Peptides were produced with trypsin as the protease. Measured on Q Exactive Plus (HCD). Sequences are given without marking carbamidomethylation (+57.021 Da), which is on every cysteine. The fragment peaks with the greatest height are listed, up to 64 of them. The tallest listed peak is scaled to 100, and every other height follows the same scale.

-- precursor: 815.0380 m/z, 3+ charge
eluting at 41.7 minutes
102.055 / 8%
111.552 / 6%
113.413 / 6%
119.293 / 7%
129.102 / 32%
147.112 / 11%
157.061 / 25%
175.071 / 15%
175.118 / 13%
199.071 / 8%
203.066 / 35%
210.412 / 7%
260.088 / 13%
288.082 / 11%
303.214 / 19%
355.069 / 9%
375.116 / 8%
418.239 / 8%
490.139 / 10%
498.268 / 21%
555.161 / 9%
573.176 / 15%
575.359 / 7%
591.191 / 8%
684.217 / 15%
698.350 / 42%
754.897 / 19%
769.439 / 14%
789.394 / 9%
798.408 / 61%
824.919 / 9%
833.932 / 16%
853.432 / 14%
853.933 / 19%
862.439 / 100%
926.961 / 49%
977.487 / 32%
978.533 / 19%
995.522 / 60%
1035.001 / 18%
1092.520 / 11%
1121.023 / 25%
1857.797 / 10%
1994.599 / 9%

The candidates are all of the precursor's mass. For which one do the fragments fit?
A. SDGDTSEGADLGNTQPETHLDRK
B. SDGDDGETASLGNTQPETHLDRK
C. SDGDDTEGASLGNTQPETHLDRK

C fits best. Matches (b and y ions) = 14 for A, 18 for B and 21 for C.

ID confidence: 99%
Labelled peaks: 102.06 (imm(E)); 129.10 (y1-H2O); 147.11 (y1); 175.07 (a2); 203.07 (b2); 260.09 (b3); 288.08 (internal-DGD); 303.21 (y2); 375.12 (b4); 418.24 (y3); 490.14 (b5); 498.27 (y8^2); 573.18 (b6-H2O); 591.19 (b6); 698.35 (y12^2); 754.90 (y13^2); 769.44 (y6); 789.39 (y14-H2O^2); 798.41 (y14^2); 824.92 (y15-H2O^2); 833.93 (y15^2); 853.43 (y16-H2O^2); 853.93 (y16-NH3^2); 862.44 (y16^2); 926.96 (y17^2); 977.49 (y18^2); 995.52 (y8); 1035.00 (y19^2); 1092.52 (y20^2); 1121.02 (y21^2)